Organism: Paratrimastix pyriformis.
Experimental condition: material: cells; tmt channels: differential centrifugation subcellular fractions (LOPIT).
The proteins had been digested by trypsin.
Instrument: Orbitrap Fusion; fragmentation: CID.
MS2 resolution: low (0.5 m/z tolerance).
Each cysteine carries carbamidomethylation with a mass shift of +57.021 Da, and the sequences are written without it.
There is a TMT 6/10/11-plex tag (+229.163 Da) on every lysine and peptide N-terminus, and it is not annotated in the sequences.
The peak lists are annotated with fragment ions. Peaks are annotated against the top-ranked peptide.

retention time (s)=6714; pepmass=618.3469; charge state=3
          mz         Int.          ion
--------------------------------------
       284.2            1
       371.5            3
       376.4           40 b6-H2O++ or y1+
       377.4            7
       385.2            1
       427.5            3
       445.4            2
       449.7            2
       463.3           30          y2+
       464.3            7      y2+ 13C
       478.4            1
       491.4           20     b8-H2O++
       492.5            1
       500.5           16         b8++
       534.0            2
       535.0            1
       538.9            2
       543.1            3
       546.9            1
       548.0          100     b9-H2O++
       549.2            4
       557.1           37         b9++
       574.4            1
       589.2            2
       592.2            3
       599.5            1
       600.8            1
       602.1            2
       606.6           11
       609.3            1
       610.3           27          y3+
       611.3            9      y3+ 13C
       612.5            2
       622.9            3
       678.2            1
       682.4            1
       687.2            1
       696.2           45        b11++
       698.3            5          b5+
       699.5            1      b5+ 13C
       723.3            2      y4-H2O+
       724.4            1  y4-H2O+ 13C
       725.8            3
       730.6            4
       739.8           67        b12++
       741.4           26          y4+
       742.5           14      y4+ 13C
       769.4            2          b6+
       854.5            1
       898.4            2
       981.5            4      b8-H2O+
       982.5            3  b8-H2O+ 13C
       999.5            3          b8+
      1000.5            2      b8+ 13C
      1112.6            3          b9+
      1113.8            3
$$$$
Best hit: NTPGVAETIMFSK
Probability correct: 99%
Theoretical neutral mass: 1852.0170 Da; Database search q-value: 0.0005; Protein match: Ribosome production factor 1 (PAPYR_6219, A0ABQ8UI52); Residues: 334-346